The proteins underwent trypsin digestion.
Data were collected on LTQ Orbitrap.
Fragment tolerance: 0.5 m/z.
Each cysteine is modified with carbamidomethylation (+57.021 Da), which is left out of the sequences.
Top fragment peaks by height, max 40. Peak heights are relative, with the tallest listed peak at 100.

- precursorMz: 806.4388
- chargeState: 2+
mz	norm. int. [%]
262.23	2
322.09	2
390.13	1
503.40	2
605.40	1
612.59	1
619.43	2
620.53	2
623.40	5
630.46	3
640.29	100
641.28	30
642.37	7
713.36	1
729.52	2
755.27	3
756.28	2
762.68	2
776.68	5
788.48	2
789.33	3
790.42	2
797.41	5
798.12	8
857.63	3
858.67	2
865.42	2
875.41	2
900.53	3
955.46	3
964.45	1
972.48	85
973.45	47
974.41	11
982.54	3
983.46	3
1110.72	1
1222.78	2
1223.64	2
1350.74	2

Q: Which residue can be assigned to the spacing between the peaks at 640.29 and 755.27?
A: Spacing 114.98 -> aspartate (D), residue mass 115.03.

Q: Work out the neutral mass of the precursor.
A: Multiplying (m/z − 1.00728) by 2 gives a neutral mass of 1610.863 Da.

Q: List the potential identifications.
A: FLVNRVQDHIQSR (prob. 99%)

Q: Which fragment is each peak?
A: y2 at 262.23; y4 at 503.40; y5 at 640.29; y6 at 755.27; y8 at 982.54; b5 at 630.46; b6 at 729.52; b7 at 857.63; b8 at 972.48; b10 at 1222.78; b11 at 1350.74; y5-17 at 623.40; b8-17 at 955.46; p-18^2 at 797.41; y5 13C at 641.28; y6 13C at 756.28; b7 13C at 858.67; b8 13C at 973.45; b10 13C at 1223.64

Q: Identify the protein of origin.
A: 6-phosphofructo-2-kinase/fructose-2, 6-biphosphatase 3 splice variant 2 (Pfkfb3, A7UAK5), residues 222 to 234.

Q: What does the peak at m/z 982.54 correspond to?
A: For m/z 982.54, the assignment is y8: the last 8 residues (VQDHIQSR), charge 1+.